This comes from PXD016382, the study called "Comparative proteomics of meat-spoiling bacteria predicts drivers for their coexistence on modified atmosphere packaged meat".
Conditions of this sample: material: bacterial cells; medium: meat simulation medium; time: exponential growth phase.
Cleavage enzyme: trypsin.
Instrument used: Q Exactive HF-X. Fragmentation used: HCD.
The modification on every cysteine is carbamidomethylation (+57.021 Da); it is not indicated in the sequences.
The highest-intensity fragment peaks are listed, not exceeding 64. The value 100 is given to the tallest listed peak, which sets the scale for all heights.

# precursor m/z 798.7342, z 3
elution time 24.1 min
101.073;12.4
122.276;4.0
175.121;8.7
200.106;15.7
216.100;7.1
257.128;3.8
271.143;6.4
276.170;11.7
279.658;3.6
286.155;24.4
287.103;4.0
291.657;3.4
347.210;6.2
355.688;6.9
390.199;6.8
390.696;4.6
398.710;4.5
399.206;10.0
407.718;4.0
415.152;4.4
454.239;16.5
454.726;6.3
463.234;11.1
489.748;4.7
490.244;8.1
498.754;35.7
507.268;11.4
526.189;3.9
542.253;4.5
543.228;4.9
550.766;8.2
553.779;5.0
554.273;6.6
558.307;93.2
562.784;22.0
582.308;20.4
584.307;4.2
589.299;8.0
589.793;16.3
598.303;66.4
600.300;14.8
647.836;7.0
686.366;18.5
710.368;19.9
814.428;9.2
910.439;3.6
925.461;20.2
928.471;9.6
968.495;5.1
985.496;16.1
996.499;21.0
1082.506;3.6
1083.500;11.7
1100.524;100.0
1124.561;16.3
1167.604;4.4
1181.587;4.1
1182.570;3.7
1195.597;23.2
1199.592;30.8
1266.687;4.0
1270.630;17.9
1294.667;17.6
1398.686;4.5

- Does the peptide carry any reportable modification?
  Yes, it carries deamidation on N13.

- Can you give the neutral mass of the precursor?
  2393.181 Da = 3 × (m/z − 1.00728).

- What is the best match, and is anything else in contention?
  - REPAQQSQAQAVN[Deamidated]GNQQPNATR (confidence 99%)

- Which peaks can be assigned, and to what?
  175.121 [y1], 276.170 [y2], 347.210 [y3], 558.307 [y5], 279.658 [y5++], 686.366 [y6], 814.428 [y7], 407.718 [y7++], 928.471 [y8], 985.496 [y9], 1100.524 [y10], 550.766 [y10++], 1199.592 [y11], 600.300 [y11++], 1270.630 [y12], 1398.686 [y13], 286.155 [b2], 582.308 [b5], 291.657 [b5++], 710.368 [b6], 355.688 [b6++], 399.206 [b7++], 925.461 [b8], 463.234 [b8++], 996.499 [b9], 498.754 [b9++], 1124.561 [b10], 562.784 [b10++], 1195.597 [b11], 598.303 [b11++], 1294.667 [b12], 647.836 [b12++], 271.143 [y5-NH3++], 398.710 [y7-H2O++], 1082.506 [y10-H2O], 1083.500 [y10-NH3], 542.253 [y10-NH3++], 1181.587 [y11-H2O], 1182.570 [y11-NH3], 390.199 [b7-H2O++], 454.726 [b8-NH3++], 489.748 [b9-H2O++], 490.244 [b9-NH3++], 553.779 [b10-H2O++], 554.273 [b10-NH3++], 589.299 [b11-H2O++], 589.793 [b11-NH3++], 910.439 [b17-NH3++], 1167.604 [a11], 200.106 [internal AQ], 216.100 [internal QS], 257.128 [internal QQ], 287.103 [internal N[Deamidated]GN], 101.073 [immonium Q]

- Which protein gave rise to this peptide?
  Cell division protein SepF (sepF, A0A1D2LWH4, Brochothrix thermosphacta), residues 32 to 53.

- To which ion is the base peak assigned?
  mz=1100.524; ion=y10; description=the last 10 residues (NGNQQPNATR), charge 1+